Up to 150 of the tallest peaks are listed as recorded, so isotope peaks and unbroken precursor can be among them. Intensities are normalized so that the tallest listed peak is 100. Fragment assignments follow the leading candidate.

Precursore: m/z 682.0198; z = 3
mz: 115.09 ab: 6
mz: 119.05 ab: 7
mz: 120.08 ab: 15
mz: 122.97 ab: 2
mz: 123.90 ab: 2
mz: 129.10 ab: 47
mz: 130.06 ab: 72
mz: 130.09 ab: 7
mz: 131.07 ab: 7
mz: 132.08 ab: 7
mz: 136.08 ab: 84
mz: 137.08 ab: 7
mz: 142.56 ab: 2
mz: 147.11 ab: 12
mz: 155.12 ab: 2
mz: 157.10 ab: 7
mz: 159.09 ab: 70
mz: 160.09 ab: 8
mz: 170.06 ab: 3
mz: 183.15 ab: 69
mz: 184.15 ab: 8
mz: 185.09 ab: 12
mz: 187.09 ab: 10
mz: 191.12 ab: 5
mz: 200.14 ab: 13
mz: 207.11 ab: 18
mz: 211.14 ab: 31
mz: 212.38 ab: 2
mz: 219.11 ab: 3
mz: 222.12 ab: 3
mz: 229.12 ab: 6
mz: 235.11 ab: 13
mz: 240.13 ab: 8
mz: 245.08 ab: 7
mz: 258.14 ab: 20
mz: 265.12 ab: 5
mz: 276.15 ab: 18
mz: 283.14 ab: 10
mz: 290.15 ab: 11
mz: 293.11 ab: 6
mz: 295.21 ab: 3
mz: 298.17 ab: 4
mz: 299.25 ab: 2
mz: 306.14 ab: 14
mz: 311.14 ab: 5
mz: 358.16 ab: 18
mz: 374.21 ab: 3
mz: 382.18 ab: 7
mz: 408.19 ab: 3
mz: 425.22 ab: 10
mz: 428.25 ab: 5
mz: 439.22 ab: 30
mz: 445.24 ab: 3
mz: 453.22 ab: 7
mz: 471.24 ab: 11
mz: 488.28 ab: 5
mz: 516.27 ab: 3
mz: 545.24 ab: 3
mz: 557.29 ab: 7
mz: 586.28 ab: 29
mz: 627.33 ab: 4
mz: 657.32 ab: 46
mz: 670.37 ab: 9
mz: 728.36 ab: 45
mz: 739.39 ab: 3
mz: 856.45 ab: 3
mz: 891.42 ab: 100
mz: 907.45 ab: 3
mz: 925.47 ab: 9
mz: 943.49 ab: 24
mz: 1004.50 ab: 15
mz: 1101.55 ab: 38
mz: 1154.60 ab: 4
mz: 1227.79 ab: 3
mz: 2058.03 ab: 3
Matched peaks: 147.11 = y1 +K; 276.15 = y2 +E; 439.22 = y3 +Y; 586.28 = y4 +F; 657.32 = y5 +A; 728.36 = y6 +A; 891.42 = y7 +Y; 1004.50 = y8 +I; 1101.55 = y9 +P; 200.14 = b2 +AK; 428.25 = b4 +LD; 557.29 = b5 +E; 670.37 = b6 +L; 856.45 = b7 +W; 943.49 = b8 +S; 129.10 = y1-H2O; 130.09 = y1-NH3; 258.14 = y2-H2O; 130.06 = y2-NH3^2+; 295.21 = b3-H2O; 925.47 = b8-H2O; 157.10 = int SP-CO; 183.15 = int PI-CO; 185.09 = int SP; 191.12 = int AF-CO; 207.11 = int YA-CO; 211.14 = int PI; 219.11 = int AF; 229.12 = int LD; 235.11 = int YA; 245.08 = int DE; 265.12 = int YE-CO; 283.14 = int FY-CO; 290.15 = int AAF; 293.11 = int YE; 298.17 = int SPI; 306.14 = int YAA; 311.14 = int FY; 358.16 = int LDE; 374.21 = int PIY; 382.18 = int AFY; 445.24 = int PIYA; 471.24 = int LDEL; 120.08 = Imm-F; 136.08 = Imm-Y; 159.09 = Imm-W; 137.08 = Imm-Y isotope; 160.09 = Imm-W isotope; 184.15 = int PI-CO isotope
Putative IDs:
1) AKLDELWSPIYAAFYEK [near certain]
Formula: C99H142N20O27
Intensity explained: 90%
Bond coverage: 14 of 16

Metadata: Peptides were generated by digestion with trypsin. Spectrometer: Q Exactive. These are deconvoluted peaks, so an ion of higher charge, the precursor included, can appear at its 1+ m/z.